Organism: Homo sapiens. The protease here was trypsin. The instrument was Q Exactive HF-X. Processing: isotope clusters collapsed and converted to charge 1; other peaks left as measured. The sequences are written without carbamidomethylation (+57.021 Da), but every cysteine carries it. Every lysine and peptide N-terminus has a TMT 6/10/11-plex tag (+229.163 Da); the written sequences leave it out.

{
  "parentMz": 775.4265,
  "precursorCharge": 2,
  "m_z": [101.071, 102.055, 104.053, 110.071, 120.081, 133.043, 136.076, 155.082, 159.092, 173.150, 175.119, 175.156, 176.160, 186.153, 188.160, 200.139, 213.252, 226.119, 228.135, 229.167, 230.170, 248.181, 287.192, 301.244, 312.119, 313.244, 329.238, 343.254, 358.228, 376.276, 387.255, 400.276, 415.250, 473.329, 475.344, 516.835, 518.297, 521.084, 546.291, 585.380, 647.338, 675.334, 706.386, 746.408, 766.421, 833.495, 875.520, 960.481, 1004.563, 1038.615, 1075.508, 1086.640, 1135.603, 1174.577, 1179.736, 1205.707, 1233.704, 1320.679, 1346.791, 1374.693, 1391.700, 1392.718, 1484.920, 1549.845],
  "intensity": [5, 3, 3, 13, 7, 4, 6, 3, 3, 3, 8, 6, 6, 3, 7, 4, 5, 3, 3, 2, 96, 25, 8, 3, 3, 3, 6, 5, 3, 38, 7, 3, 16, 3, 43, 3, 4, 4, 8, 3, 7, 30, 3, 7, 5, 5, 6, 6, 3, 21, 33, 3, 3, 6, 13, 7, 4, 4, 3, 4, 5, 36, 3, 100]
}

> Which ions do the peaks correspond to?
y1+ +K 376.276 | y2+ +V 475.344 | y5+ +VWD 875.520 | y6+ +E 1004.563 | y7+ +M 1135.603 | b1+ +G 287.192 | b2+ +Q 415.250 | b3+ +M 546.291 | b4+ +E 675.334 | b6+ +VW 960.481 | b7+ +D 1075.508 | b8+ +V 1174.577 | a2+ 387.255 | a3+ 518.297 | a4+ 647.338 | p-H2O++ 766.421 | p+ 1549.845 | imm. Q 101.071 | imm. E 102.055 | imm. M 104.053 | imm. W 159.092 | whole tag 230.170

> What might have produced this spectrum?
GQMEVWDVK [near certain, 99%]

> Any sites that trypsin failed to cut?
It has none.